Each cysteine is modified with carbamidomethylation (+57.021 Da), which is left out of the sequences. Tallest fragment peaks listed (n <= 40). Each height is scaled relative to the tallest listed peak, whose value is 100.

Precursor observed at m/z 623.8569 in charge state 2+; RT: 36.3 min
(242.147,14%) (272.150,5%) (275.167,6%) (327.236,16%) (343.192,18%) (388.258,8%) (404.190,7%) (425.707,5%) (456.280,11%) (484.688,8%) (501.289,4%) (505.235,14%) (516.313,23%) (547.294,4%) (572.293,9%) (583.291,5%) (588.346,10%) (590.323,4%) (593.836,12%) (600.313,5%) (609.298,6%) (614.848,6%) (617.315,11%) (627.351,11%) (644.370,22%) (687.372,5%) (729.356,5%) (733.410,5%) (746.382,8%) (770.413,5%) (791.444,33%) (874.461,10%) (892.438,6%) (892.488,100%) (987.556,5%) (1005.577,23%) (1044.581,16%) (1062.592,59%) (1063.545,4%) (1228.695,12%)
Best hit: ALGITFQQIQK
Chance of being right: 0.99
Matched intensity: 67%
Bonds covered: 9 of 10
Source protein: Xre-family transcriptional regulator (CCNA_02415, A0A0H3C9Q5)
Protein positions: 38-48
Cleavage: one end was not made by the enzyme
Peak labels:
242.147	b_3
275.167	y_2
388.258	y_3
404.190	internal FQQ
456.280	b_5
516.313	y_4
588.346	y_10++
614.848	precursor-H2O++
627.351	y_5-NH3
644.370	y_5
791.444	y_6
874.461	y_7-H2O
892.488	y_7
987.556	y_8-H2O
1005.577	y_8
1044.581	y_9-H2O
1062.592	y_9

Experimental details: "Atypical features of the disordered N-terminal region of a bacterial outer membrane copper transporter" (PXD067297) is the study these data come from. Sample species: Caulobacter vibrioides NA1000. Experimental condition: strain: NA1000; medium: PYE. Proteins were subjected to digestion with trypsin. The experiment used timsTOF Pro as its mass spectrometer.